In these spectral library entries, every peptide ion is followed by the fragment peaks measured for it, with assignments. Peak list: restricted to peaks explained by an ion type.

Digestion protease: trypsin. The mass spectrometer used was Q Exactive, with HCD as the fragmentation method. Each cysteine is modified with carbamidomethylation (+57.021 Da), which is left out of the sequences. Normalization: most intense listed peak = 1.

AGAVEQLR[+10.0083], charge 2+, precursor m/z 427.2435
185.1282; 1.000 [y1]
102.0556; 0.764 [immonium E]
555.3143; 0.593 [y4]
101.0717; 0.513 [a2]
129.0664; 0.512 [b2]
200.1033; 0.282 [b3]
654.3738; 0.210 [y5]
669.3563; 0.154 [b7]
782.4298; 0.151 [y7]
Conf.: confident, 99%

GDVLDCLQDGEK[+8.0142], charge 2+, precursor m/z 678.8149
137.1168; 1.000 [y1-H2O]
272.1247; 0.919 [b3]
972.4186; 0.783 [y8]
101.0716; 0.474 [immonium Q]
155.1278; 0.460 [y1]
456.2178; 0.345 [y4]
1085.4958; 0.330 [y9]
102.0557; 0.284 [immonium E]
244.1282; 0.258 [a3]
341.1905; 0.168 [y3]
857.3931; 0.156 [y7]
173.0556; 0.155 [b2]
584.2812; 0.153 [y5]
697.3589; 0.153 [y6]
Conf.: confident, 99%